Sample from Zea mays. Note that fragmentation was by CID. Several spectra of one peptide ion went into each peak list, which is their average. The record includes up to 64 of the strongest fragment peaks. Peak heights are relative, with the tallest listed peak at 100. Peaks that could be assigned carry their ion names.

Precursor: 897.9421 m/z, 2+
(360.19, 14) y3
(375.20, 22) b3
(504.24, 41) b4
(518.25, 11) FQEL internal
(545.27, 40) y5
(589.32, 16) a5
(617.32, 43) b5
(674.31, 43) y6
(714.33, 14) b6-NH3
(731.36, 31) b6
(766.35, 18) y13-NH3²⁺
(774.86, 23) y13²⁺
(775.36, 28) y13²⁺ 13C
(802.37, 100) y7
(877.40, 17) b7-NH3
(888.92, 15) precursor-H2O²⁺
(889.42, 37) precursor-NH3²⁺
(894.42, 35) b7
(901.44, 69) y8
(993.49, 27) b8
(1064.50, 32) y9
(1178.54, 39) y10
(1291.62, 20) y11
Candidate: VFQELNYVQEGQNAR (prob. 0.99)
Formula: C78H119N23O26
Intensity explained: 100%